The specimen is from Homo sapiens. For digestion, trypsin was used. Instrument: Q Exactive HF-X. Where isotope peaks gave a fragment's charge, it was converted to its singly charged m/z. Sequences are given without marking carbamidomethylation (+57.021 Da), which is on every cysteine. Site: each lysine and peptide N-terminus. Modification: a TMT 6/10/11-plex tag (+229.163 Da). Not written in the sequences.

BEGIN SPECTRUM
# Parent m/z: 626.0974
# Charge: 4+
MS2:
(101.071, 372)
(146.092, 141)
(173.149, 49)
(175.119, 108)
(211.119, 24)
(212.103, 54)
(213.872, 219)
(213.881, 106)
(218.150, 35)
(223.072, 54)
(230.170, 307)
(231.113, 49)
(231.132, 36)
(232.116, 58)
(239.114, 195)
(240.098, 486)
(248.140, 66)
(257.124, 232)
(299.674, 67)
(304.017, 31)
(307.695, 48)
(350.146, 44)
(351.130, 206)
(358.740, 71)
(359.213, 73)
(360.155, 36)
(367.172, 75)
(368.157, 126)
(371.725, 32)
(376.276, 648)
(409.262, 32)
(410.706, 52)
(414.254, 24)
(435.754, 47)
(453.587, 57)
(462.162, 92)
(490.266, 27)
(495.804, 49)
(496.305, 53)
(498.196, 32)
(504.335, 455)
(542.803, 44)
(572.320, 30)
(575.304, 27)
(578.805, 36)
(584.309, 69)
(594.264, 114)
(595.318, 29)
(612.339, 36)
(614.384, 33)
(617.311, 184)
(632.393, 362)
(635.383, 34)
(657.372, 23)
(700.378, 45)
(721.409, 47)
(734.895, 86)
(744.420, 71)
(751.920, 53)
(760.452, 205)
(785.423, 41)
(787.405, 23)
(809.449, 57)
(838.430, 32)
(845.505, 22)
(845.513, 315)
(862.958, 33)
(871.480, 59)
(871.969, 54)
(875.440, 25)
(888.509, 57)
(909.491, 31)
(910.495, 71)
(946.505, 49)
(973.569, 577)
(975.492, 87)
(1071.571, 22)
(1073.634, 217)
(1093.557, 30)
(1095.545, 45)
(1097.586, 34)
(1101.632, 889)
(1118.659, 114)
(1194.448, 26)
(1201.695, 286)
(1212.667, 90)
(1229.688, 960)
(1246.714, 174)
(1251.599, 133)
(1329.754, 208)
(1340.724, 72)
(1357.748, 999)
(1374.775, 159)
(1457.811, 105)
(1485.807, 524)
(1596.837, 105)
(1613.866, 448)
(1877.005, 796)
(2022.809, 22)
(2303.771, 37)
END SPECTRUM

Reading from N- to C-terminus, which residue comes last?
Lysine (K)

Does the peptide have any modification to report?
The answer is no.

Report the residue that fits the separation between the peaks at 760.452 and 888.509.
Observed difference: 128.057. Matching residue: glutamine (Q). Residue mass: 128.059.

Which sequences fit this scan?
EKEQQQQQQQQQQK
Confidence in the match: high

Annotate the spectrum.
376.276 -> y(1), 504.335 -> y(2), 632.393 -> y(3), 760.452 -> y(4), 888.509 -> y(5), 359.213 -> b(1), 358.740 -> b(2)²⁺, 845.513 -> b(3), 973.569 -> b(4), 1101.632 -> b(5), 1229.688 -> b(6), 1357.748 -> b(7), 1485.807 -> b(8), 1613.866 -> b(9), 614.384 -> y(3)-H2O, 414.254 -> b(3)-H2O²⁺, 542.803 -> b(5)-NH3²⁺, 1212.667 -> b(6)-NH3, 1340.724 -> b(7)-NH3, 734.895 -> b(8)-NH3²⁺, 1596.837 -> b(9)-NH3, 862.958 -> b(10)-NH3²⁺, 1073.634 -> a(5), 1201.695 -> a(6), 1329.754 -> a(7), 1457.811 -> a(8), 257.124 -> internal QQ, 101.071 -> immonium Q, 230.170 -> whole tag